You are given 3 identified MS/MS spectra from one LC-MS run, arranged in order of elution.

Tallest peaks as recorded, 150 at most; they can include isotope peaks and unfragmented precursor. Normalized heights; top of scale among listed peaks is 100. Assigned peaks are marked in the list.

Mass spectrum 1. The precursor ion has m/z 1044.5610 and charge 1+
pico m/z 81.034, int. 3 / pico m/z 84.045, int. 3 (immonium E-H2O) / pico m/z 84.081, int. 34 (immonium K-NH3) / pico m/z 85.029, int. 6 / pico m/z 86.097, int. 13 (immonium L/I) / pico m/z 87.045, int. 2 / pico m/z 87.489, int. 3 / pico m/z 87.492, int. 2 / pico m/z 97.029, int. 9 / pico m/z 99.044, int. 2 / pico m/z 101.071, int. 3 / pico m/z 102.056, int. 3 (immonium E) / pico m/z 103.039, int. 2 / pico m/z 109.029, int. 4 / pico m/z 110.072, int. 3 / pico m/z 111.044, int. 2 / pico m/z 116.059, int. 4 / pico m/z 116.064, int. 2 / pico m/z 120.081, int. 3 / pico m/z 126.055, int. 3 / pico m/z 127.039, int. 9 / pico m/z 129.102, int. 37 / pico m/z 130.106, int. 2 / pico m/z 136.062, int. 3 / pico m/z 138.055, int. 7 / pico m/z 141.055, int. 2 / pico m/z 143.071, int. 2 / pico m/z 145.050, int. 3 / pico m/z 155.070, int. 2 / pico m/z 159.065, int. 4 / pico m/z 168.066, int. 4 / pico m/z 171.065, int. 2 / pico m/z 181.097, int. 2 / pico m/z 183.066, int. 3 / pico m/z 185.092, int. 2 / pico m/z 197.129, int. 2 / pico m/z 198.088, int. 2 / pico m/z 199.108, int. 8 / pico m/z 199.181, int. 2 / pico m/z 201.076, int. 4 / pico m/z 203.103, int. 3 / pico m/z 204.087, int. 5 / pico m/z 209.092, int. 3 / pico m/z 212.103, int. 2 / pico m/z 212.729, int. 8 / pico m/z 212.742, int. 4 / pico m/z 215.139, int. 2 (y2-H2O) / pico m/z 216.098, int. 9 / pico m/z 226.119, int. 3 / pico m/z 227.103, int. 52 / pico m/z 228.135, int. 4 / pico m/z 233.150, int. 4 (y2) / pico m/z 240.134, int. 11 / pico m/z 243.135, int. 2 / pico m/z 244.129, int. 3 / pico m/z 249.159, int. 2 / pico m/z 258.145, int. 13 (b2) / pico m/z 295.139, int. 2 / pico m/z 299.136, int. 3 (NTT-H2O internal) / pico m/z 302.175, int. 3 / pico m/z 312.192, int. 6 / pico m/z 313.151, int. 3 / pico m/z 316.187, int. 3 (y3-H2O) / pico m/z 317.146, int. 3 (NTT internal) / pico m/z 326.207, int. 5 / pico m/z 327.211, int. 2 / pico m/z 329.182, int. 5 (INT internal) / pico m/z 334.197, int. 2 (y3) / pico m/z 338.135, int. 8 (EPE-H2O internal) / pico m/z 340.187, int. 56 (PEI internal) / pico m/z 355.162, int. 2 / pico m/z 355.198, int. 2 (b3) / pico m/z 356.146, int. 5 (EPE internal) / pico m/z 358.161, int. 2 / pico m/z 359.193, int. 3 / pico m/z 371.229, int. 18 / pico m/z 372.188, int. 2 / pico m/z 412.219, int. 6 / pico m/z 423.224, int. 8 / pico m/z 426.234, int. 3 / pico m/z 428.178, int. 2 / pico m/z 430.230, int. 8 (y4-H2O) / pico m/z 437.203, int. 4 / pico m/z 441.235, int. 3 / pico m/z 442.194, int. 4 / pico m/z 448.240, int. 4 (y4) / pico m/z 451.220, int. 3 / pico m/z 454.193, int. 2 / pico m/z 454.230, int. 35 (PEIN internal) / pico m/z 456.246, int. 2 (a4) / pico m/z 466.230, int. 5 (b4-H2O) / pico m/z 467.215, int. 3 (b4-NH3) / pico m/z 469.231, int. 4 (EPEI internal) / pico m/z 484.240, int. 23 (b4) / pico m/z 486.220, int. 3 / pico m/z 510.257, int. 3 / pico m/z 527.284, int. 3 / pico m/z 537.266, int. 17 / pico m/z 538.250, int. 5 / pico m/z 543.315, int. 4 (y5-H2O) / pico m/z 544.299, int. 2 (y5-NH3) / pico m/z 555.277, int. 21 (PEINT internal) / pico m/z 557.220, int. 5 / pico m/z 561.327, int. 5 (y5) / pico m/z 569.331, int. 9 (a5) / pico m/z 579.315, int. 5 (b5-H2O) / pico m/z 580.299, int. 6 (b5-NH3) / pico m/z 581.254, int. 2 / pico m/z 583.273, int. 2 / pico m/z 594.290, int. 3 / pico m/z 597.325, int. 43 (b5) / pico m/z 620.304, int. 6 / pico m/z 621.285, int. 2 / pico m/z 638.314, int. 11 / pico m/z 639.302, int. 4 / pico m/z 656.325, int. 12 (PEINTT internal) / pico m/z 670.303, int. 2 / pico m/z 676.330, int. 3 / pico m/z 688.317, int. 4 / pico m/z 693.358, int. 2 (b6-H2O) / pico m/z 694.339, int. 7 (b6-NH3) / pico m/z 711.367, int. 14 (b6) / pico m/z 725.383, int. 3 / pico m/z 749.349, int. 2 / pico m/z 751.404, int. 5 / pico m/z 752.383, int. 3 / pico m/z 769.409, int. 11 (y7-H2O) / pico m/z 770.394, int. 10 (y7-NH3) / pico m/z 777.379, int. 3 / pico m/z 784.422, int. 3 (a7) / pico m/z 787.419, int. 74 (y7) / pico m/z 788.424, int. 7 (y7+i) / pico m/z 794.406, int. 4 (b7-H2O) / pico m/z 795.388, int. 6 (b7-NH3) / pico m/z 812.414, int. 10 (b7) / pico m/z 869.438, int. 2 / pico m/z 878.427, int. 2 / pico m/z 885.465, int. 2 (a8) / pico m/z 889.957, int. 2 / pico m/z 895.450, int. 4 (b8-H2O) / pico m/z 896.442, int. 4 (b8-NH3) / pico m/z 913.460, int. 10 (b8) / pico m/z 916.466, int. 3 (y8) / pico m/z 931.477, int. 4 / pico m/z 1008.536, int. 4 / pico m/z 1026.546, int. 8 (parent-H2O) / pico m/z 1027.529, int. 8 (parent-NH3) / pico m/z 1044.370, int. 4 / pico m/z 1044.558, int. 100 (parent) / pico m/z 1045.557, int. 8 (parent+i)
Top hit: KEPEINTTL, 99%
PTMs: none; Theoretical neutral mass: 1043.5499 Da; Cleavages seen: 8 of 8; Source protein: Calcium uptake protein 2, mitochondrial (MICU2, Q8IYU8); Location: 226-234; Organism: Homo sapiens

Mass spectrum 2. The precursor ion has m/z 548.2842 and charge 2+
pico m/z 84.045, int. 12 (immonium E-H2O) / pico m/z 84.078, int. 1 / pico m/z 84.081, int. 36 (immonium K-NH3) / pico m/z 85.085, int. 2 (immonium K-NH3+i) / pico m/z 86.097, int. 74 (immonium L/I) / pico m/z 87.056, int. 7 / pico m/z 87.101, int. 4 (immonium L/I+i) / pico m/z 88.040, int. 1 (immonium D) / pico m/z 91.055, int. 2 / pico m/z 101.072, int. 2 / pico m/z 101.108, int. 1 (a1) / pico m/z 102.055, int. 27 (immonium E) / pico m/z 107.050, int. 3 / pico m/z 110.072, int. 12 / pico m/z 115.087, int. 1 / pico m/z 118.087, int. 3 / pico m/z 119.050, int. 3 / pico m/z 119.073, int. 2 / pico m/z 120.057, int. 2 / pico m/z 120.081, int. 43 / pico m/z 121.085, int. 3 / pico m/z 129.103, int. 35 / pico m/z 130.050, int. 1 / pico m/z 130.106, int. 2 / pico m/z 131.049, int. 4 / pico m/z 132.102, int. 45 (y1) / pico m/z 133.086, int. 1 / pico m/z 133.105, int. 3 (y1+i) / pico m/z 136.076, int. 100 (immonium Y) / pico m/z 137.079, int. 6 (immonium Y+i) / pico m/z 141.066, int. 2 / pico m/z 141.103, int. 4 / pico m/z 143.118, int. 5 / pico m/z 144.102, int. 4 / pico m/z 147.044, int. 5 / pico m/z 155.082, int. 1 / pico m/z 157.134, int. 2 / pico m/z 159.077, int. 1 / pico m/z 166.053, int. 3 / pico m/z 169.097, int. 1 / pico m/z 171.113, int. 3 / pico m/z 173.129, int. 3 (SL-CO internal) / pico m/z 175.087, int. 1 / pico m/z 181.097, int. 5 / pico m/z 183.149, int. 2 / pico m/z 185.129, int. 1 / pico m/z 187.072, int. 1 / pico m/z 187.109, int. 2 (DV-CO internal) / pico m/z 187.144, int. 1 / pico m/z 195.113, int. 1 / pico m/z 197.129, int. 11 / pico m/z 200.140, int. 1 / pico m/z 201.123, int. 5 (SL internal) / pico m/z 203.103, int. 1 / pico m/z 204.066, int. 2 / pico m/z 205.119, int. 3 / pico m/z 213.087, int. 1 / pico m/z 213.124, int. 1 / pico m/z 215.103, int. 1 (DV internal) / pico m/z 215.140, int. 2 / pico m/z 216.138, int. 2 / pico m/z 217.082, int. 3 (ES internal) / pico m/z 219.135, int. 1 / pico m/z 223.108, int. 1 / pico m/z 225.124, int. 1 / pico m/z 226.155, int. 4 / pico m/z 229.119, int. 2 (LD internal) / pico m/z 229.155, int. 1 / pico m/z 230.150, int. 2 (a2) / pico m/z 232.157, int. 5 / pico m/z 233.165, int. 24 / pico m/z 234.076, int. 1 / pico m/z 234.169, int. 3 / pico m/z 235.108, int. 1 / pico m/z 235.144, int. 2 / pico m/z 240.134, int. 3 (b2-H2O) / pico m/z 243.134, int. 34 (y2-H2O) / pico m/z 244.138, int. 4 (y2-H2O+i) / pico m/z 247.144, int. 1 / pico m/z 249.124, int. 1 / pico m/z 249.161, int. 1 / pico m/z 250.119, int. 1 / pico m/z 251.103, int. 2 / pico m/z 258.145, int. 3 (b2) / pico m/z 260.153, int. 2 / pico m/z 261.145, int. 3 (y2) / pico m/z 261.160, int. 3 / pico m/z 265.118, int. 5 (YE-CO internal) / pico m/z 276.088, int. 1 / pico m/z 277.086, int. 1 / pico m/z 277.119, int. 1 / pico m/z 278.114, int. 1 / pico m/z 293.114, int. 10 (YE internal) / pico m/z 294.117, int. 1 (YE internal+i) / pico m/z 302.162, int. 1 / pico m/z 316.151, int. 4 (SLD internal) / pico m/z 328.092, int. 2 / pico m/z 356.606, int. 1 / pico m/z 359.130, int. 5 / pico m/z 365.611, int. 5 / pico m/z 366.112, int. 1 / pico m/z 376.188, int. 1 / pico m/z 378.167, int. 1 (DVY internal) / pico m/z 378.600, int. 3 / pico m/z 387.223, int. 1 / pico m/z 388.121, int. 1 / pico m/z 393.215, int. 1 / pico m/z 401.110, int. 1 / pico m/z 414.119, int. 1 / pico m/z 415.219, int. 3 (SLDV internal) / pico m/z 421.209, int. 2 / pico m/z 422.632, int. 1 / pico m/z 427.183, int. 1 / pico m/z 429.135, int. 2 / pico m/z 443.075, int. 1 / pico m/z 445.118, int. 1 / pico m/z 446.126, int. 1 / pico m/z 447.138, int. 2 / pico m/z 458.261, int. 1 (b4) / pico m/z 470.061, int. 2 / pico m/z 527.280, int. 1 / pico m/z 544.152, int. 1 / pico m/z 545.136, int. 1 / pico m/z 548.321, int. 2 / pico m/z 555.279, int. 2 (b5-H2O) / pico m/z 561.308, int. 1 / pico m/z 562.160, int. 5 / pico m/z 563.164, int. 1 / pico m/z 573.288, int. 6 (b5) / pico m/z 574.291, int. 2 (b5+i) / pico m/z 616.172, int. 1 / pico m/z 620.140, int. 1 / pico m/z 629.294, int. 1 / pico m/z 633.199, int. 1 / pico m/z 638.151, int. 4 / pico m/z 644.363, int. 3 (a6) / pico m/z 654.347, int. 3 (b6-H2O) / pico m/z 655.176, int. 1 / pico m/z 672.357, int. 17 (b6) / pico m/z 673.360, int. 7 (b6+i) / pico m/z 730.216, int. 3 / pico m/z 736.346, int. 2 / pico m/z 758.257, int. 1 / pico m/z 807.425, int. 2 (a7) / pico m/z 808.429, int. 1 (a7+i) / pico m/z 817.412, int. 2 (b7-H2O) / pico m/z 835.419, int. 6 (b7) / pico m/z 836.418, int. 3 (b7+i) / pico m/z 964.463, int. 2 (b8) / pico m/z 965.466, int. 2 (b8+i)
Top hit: KESLDVYEL, 99%
PTMs: none; Theoretical neutral mass: 1094.5496 Da; Cleavages seen: 6 of 8; Source protein: Acid ceramidase (ASAH1, Q13510); Location: 299-307; Organism: Homo sapiens

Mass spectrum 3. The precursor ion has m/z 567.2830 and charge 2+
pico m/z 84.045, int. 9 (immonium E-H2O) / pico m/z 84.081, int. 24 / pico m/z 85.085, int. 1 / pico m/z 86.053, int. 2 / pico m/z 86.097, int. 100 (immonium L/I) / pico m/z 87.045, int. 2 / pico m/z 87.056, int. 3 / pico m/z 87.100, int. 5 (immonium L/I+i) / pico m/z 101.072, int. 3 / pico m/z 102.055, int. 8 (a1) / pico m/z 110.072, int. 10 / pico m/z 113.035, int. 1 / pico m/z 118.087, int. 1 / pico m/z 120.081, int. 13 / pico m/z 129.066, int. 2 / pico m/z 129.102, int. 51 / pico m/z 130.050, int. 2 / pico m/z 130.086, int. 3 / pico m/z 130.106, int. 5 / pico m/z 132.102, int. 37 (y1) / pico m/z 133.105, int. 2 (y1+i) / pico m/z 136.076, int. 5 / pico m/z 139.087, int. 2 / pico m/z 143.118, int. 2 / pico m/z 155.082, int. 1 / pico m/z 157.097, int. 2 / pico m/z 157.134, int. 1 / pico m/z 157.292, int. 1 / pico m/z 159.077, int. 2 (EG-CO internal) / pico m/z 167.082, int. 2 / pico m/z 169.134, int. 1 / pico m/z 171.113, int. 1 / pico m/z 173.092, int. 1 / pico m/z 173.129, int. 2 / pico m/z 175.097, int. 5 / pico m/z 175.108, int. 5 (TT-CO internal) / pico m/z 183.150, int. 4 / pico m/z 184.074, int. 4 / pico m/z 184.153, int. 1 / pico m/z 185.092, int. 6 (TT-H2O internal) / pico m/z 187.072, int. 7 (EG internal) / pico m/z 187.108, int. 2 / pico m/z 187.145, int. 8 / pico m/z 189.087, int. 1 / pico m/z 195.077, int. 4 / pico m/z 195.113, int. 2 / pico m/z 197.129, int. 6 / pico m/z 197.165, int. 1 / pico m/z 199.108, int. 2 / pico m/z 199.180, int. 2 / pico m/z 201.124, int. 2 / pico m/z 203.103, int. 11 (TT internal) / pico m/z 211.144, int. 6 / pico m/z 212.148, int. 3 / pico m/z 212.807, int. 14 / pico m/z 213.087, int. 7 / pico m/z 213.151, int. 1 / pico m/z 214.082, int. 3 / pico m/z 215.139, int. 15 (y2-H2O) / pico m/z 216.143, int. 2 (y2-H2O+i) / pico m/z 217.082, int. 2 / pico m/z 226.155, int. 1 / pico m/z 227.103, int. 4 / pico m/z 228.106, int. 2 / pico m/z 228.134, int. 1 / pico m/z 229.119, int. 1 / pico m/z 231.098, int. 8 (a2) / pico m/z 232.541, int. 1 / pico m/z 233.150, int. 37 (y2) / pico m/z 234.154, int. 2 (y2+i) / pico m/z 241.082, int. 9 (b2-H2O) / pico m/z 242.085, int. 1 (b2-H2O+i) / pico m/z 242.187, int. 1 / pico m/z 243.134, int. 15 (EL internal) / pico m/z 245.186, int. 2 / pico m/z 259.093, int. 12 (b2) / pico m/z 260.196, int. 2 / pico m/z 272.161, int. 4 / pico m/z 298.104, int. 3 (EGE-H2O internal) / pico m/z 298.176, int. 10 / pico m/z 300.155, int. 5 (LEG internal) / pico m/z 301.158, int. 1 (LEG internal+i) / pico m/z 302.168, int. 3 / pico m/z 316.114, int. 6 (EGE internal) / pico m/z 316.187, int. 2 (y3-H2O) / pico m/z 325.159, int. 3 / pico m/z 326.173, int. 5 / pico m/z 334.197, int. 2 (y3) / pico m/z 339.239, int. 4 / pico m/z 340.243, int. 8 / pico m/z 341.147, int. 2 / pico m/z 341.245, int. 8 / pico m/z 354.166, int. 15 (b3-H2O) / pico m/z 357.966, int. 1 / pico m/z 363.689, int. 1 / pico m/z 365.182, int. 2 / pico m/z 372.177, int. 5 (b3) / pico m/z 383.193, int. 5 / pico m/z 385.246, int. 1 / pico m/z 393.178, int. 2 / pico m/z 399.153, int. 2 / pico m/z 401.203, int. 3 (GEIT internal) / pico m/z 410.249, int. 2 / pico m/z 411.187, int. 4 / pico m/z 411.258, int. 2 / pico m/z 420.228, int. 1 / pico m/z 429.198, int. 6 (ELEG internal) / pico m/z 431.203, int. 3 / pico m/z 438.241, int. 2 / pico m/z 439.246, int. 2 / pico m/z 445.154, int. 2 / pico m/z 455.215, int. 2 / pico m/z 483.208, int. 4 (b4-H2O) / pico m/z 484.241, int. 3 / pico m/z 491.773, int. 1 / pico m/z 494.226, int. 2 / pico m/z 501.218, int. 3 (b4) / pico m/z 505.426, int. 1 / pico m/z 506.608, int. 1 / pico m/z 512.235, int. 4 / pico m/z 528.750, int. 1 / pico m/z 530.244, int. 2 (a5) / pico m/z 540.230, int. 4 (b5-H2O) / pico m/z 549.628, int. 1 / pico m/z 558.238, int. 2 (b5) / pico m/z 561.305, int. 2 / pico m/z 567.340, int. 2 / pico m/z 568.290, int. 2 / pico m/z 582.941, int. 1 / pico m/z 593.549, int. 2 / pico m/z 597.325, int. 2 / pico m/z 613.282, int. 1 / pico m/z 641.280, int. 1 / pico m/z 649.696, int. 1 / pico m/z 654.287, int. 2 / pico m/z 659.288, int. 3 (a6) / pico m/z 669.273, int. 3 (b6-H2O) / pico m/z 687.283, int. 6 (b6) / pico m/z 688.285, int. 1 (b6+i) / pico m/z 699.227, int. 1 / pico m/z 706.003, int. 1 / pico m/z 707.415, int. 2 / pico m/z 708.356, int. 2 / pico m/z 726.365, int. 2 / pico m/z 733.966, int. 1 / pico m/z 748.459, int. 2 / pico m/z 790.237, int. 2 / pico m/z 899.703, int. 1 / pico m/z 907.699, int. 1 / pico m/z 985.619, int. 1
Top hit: EELEGEITTL, 99%
PTMs: none; Theoretical neutral mass: 1132.5499 Da; Cleavages seen: 8 of 9; Source protein: Bone marrow stromal antigen 2 (BST2, Q10589); Location: 114-123; Organism: Homo sapiens

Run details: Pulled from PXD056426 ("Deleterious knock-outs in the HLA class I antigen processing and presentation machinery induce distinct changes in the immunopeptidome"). Species sampled: Homo sapiens. Sample conditions: strain: HAP1; material: cultured cells; extract: HLA class I immunopeptides (W6/32 immunoprecipitation). Proteolytic digestion was not part of the sample preparation. Precursors were fragmented using HCD; instrument: Q Exactive HF.